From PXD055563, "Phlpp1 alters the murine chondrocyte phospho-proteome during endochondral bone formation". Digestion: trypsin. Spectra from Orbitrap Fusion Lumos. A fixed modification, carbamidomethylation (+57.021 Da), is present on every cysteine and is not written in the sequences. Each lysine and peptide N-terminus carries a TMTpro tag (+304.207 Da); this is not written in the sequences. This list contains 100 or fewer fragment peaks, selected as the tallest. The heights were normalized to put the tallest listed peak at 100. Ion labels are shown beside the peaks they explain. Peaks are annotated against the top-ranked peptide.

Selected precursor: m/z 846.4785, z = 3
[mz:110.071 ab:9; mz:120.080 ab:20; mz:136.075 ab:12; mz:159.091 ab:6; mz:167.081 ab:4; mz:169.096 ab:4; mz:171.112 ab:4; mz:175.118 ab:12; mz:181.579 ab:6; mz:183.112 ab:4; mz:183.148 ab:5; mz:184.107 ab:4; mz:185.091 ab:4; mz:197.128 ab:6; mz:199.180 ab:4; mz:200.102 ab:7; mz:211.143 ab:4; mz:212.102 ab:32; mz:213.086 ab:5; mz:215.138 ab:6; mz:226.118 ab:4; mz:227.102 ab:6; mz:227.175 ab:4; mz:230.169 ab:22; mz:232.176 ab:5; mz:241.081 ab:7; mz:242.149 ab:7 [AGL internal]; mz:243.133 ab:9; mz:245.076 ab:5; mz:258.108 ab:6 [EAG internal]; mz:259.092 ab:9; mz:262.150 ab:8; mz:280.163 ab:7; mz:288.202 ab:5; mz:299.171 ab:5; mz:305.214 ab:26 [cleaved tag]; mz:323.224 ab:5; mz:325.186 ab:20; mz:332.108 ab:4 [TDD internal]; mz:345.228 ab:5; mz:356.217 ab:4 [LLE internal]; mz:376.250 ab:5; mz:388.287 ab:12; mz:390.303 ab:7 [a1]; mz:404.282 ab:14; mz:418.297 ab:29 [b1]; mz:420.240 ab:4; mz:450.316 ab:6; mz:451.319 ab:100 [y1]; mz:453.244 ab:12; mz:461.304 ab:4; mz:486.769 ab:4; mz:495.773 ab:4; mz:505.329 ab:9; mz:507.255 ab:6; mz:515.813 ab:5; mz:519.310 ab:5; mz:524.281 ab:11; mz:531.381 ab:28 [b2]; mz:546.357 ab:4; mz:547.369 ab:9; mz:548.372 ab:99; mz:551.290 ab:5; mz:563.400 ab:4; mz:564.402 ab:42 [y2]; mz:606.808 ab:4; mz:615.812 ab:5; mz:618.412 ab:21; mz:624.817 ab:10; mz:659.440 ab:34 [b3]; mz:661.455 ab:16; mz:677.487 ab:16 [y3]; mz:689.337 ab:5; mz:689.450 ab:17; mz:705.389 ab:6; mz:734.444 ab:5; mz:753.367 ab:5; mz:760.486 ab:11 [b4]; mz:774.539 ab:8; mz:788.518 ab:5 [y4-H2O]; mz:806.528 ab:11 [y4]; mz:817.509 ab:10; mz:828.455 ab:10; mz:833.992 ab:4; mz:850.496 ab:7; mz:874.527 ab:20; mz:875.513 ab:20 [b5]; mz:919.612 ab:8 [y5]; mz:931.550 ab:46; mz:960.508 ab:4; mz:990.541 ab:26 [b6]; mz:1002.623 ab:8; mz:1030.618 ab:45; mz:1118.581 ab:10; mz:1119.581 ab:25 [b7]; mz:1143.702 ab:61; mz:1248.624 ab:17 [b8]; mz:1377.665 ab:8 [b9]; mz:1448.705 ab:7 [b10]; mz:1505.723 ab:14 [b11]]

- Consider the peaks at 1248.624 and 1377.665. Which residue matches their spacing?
  The gap is 129.041, which matches glutamate (E), residue mass 129.043.

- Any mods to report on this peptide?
  No, none.

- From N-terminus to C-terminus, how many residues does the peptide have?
  Residue count: 17.

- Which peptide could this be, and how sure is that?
  LLQTDDEEEAGLLELLK
Confidence: firm
Likely interfering peptide: VTIAQGGVLPNIQAVLLPK (3+, m/z 847.20): b2 505.329, y2 548.372, b3 618.412, y3 661.455, b4 689.450, y4 774.539, b5 817.509, b6 874.527, b7 931.550, b8 1030.618, b9 1143.702